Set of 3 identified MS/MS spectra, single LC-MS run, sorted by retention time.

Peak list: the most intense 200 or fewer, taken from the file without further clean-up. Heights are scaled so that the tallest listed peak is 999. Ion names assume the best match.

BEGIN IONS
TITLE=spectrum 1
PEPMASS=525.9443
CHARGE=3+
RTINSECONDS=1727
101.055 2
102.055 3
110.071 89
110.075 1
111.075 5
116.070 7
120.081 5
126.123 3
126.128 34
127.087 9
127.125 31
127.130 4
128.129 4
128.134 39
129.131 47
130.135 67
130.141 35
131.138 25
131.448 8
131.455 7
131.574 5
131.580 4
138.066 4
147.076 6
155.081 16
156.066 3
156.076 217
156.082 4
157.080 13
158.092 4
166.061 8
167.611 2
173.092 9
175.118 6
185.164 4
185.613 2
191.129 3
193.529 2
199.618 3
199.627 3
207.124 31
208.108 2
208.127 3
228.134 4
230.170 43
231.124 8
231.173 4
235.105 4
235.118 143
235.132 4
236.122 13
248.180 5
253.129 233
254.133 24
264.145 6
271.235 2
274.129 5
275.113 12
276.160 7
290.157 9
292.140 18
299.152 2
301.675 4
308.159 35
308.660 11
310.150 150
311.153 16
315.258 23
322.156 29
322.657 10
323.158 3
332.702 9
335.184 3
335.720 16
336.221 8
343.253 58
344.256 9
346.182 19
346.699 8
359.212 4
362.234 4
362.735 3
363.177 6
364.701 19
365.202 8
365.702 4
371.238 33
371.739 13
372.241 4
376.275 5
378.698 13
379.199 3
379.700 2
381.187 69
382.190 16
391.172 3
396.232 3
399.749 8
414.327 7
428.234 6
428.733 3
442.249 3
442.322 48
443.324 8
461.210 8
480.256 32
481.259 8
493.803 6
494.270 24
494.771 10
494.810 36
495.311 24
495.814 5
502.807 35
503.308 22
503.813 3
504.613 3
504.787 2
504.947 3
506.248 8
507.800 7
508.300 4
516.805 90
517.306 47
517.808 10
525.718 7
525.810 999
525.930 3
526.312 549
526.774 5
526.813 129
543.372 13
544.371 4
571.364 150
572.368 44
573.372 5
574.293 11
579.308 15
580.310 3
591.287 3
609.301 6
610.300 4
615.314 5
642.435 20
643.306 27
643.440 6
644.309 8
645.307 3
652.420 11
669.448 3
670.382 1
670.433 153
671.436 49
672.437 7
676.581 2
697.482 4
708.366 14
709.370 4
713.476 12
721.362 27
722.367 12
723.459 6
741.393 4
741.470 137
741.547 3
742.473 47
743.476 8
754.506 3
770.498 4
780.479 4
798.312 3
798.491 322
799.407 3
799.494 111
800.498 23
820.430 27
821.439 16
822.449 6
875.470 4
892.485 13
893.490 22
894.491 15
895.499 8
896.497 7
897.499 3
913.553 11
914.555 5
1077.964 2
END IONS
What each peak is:
- y1+, 175.118
- y3+, 346.182
- y4+, 461.210
- y5+, 574.293
- y6+, 721.362
- y7+, 820.430
- b1+, 359.212
- b2+, 506.248
- b3+, 643.306
- b3++, 322.156
- b4++, 378.698
- b5++, 428.234
- y1-NH3+, 158.092
- b2-CH4SO+, 442.249
- b3-CH4SO+, 579.308
- a3+, 615.314
- p-CH4SO+++, 504.613
- imm(E), 102.055
- imm(H), 110.071
- imm(F), 120.081
- intact tag, 230.170
- tag reporter, 126.123
- tag reporter, 126.128
- tag reporter, 127.125
- tag reporter, 127.130
- tag reporter, 128.129
- tag reporter, 128.134
- tag reporter, 129.131
- tag reporter, 130.135
- tag reporter, 130.141
- tag reporter, 131.138
- imm(H) iso1, 111.075
- intact tag iso1, 231.173
- b3++ iso1, 322.657
- b3++ iso2, 323.158
- b4++ iso1, 379.199
- b4++ iso2, 379.700
- b5++ iso1, 428.733
- p-CH4SO+++ iso1, 504.947
- b3-CH4SO+ iso1, 580.310
- b3+ iso1, 644.309
- b3+ iso2, 645.307
- y6+ iso1, 722.367
- y7+ iso1, 821.439
- y7+ iso2, 822.449
Best hit: [TMT6plex]-EM[Oxidation]HIVFLDNGR
Reliability: 0.90
Mods: a TMT 6/10/11-plex tag on the N-terminus and oxidation on M2; Chemical formula: C66[13C]4H111N18[15N]O20S; Calculated mass: 1574.8078 Da; Share of listed intensity explained: 13%

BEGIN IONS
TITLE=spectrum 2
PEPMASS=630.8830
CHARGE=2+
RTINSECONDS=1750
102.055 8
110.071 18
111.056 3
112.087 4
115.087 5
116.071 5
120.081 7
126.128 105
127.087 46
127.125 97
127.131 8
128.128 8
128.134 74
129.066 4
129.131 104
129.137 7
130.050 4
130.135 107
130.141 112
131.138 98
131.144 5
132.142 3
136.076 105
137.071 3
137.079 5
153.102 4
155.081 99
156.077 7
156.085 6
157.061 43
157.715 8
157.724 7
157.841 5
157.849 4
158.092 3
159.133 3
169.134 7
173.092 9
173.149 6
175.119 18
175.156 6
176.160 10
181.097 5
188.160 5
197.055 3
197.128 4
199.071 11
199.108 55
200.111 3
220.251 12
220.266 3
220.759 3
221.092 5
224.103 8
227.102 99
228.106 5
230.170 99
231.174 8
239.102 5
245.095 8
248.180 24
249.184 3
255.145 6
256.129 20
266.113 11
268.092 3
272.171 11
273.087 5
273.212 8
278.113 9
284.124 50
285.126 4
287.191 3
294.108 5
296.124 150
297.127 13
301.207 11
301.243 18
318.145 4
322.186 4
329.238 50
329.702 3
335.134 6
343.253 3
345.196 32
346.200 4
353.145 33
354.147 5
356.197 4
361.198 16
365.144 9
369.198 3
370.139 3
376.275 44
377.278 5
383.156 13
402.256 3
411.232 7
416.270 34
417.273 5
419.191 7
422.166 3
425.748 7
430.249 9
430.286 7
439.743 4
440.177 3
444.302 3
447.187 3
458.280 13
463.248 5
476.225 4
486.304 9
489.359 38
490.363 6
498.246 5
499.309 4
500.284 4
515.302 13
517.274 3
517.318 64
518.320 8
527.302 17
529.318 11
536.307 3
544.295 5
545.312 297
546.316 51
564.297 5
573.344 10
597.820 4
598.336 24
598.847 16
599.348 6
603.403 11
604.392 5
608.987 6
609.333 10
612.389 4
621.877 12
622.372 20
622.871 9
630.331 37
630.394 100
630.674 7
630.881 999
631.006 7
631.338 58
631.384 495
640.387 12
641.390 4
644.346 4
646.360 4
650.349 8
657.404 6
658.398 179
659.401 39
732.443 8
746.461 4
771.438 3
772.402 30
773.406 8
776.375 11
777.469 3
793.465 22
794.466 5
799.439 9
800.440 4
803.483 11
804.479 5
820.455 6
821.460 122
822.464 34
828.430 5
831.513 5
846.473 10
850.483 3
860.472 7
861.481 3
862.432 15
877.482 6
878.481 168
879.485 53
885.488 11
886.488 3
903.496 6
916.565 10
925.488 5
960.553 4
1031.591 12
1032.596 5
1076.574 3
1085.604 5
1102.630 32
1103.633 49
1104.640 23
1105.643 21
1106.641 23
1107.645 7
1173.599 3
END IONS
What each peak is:
- y1+, 376.275
- y2+, 489.359
- y3+, 603.403
- y4+, 732.443
- y5+, 803.483
- y6+, 916.565
- b1+, 345.196
- b2+, 458.280
- b3+, 529.318
- b5+, 772.402
- b6+, 885.488
- a2+, 430.286
- p-H2O++, 621.877
- p-NH3++, 622.372
- p++, 630.881
- imm(E), 102.055
- intact tag, 230.170
- tag reporter, 126.128
- tag reporter, 127.125
- tag reporter, 127.131
- tag reporter, 128.128
- tag reporter, 128.134
- tag reporter, 129.131
- tag reporter, 129.137
- tag reporter, 130.135
- tag reporter, 130.141
- tag reporter, 131.138
- tag reporter, 131.144
- tag reporter iso1, 132.142
- intact tag iso1, 231.174
- b1+ iso1, 346.200
- y1+ iso1, 377.278
- y2+ iso1, 490.363
- p-NH3++ iso1, 622.871
- p++ iso1, 631.384
- b5+ iso1, 773.406
- b6+ iso1, 886.488
Best hit: [TMT6plex]-DIAENLK[TMT6plex]
Reliability: 0.90
Mods: a TMT 6/10/11-plex tag on the N-terminus and a TMT 6/10/11-plex tag on K7; Chemical formula: C50[13C]8H99N11[15N]2O17; Calculated mass: 1259.7491 Da; Share of listed intensity explained: 46%; Source protein: Protein translocase subunit SecY (secY, A0A6P1ZH25); Species: Oceanidesulfovibrio marinus

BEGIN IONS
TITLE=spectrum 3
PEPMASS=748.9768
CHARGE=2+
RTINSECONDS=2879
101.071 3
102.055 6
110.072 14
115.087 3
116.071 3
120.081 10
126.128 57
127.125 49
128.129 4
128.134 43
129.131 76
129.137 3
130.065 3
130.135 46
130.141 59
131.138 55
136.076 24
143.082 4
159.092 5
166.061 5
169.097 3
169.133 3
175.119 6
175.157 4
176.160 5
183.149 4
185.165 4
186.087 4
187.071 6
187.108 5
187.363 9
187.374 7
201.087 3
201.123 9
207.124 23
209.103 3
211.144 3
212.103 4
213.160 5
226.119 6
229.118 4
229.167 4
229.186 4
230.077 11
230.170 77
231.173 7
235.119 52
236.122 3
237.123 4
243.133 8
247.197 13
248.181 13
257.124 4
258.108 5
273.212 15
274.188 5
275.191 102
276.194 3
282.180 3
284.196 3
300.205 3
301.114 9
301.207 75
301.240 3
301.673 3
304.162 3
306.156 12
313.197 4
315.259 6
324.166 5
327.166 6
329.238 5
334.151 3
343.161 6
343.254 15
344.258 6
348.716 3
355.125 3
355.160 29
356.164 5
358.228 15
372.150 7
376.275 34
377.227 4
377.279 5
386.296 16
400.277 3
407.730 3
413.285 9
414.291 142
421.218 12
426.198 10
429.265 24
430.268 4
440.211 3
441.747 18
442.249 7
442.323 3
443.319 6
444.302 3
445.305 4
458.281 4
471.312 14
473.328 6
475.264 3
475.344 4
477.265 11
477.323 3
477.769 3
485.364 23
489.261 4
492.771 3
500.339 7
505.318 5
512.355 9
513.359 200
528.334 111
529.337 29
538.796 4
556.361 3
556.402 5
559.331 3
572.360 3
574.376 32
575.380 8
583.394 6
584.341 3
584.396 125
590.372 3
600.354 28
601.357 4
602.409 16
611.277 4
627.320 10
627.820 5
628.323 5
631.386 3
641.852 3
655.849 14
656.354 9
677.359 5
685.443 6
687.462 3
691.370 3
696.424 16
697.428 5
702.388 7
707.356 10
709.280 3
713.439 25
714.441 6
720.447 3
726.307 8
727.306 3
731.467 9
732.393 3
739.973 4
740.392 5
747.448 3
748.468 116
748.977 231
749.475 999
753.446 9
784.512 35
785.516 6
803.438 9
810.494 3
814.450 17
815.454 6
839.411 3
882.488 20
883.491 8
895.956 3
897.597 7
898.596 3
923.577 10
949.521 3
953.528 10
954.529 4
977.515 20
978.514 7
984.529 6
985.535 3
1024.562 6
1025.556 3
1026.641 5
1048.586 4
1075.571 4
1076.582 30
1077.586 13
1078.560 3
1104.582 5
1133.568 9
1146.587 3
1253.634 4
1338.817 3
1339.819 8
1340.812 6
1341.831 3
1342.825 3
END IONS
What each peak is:
- y1+, 376.275
- y2+, 477.323
- y3+, 574.376
- y4+, 687.462
- y5+, 784.512
- y6+, 897.597
- y7+, 1026.641
- b1+, 301.207
- b2+, 358.228
- b3+, 471.312
- b4+, 600.354
- b5+, 713.439
- b6+, 810.494
- b7+, 923.577
- y3-H2O+, 556.361
- a1+, 273.212
- a3+, 443.319
- a4+, 572.360
- a5+, 685.443
- p-H2O++, 739.973
- p++, 748.977
- imm(E), 102.055
- intact tag, 230.170
- tag reporter, 126.128
- tag reporter, 127.125
- tag reporter, 128.129
- tag reporter, 128.134
- tag reporter, 129.131
- tag reporter, 129.137
- tag reporter, 130.135
- tag reporter, 130.141
- tag reporter, 131.138
- intact tag iso1, 231.173
- y1+ iso1, 377.279
- y3+ iso1, 575.380
- b4+ iso1, 601.357
- b5+ iso1, 714.441
- y5+ iso1, 785.516
- y6+ iso1, 898.596
Best hit: [TMT6plex]-AGIELPLPTK[TMT6plex]
Reliability: 0.99
Mods: a TMT 6/10/11-plex tag on the N-terminus and a TMT 6/10/11-plex tag on K10; Chemical formula: C64[13C]8H123N13[15N]2O18; Calculated mass: 1495.9380 Da; Share of listed intensity explained: 27%; Source protein: Type II secretion system F family protein (DQK91_13420, A0A6P1ZG46); Species: Oceanidesulfovibrio marinus

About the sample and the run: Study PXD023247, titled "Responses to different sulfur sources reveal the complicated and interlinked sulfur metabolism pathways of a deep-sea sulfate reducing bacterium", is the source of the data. Sample source (organism): Oceanidesulfovibrio marinus. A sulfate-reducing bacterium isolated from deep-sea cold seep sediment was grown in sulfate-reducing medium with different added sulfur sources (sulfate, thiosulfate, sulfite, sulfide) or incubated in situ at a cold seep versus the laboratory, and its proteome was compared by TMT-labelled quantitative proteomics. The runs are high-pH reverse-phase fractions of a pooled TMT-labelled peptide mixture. The sample: run type: fraction series; strain: CS1; material: cells. Protein digestion was performed with trypsin. MS/MS on Q Exactive Plus, fragmentation by HCD.